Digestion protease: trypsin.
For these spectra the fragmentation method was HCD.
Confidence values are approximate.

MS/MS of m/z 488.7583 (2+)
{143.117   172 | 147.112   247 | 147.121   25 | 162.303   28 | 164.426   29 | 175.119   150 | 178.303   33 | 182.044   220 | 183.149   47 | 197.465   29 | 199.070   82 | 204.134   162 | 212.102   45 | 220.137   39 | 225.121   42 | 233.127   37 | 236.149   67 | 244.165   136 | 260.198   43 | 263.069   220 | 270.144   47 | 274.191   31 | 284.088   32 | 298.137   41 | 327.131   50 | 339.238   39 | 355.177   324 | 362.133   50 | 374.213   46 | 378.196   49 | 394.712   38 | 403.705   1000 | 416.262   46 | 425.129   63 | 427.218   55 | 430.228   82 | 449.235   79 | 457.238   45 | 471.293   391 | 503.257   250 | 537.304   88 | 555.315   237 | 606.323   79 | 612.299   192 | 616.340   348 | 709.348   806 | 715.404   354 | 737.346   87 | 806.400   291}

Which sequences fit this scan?
1) GIPPYASGSK, 0.99

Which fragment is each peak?
a2 (143.117); y1 (147.112); y5^2 (225.121); y6-NH3^2 (298.137); y7^2 (355.177); y4 (378.196); y8^2 (403.705); y5 (449.235); y6 (612.299); y7 (709.348); y8 (806.400)

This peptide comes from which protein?
Lipoprotein (B9G79_12735, A0A1Z3NA70, Bdellovibrio bacteriovorus), residues 118 to 127.

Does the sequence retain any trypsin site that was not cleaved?
No missed sites.

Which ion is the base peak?
The peak at m/z 403.705 belongs to y8^2, i.e. the last 8 residues (PPYASGSK), charge 2+.